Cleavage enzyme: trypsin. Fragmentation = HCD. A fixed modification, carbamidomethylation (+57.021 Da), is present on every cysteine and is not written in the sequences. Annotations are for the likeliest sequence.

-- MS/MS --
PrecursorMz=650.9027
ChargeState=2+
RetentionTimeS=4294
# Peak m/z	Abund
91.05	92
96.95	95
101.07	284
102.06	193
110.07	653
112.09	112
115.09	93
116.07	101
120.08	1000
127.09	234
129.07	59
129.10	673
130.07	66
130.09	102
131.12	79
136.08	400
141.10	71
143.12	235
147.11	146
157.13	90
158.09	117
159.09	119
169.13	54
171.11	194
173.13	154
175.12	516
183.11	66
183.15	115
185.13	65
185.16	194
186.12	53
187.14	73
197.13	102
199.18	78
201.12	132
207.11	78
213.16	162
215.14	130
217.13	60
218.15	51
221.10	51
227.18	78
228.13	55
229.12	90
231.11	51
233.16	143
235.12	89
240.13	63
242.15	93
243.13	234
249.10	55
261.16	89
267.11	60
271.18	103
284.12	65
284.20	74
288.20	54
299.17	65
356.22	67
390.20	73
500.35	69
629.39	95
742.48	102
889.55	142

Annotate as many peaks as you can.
[(175.12, "y1+"), (288.20, "y2+"), (500.35, "y4+"), (629.39, "y5+"), (742.48, "y6+"), (889.55, "y7+"), (171.11, "b2+"), (284.20, "b3+"), (158.09, "y1-NH3+"), (271.18, "y2-NH3+"), (143.12, "a2+"), (299.17, "internal GLQ"), (356.22, "internal IEL"), (390.20, "internal FIE"), (101.07, "Q immonium"), (102.06, "E immonium"), (112.09, "R-NH3 immonium"), (120.08, "F immonium")]

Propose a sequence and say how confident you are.
  LGLQFIELVLR (0.99)

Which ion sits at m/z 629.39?
m/z 629.39 represents y5+, namely the last 5 residues (ELVLR), charge 1+.

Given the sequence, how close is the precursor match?
The computed m/z is 650.9030; the error is therefore -0.5 ppm.

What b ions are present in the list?
b2 and b3.